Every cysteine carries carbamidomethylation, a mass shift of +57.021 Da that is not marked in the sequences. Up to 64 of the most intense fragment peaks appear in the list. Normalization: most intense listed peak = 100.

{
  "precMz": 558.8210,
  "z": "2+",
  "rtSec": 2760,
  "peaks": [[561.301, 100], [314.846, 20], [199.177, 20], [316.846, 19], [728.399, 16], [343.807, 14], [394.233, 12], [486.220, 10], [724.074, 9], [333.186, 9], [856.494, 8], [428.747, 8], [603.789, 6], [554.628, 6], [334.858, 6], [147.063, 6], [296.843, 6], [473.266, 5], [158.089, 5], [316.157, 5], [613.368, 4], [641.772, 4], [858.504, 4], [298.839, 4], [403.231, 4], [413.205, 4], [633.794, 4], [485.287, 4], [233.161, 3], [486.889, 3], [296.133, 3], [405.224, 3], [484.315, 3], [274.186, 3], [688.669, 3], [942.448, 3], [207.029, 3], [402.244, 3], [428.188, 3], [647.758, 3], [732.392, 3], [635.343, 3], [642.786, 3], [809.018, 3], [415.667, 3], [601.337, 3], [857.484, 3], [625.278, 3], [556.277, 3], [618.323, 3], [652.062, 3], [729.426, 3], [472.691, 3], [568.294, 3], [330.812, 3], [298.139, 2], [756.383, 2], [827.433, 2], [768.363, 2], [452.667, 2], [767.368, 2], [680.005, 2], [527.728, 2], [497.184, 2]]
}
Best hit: FLKDEVIPR
Match probability: 0.90
Modifications: none; Error: -5.8 ppm; Explained intensity: 12%
Peaks accounted for: y6 728.399; y7 856.494; y7^2+ 428.747; y5 613.368; y8^2+ 485.287; a2 233.161; y4 484.315; b6 732.392

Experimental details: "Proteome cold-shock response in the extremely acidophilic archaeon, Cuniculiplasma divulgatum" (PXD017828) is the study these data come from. Material from Cuniculiplasma divulgatum was analysed. Conditions of this sample: strain: S5 (JCM 30642T); material: cells; medium: modified DSMZ medium 88. Protein digestion was performed with trypsin.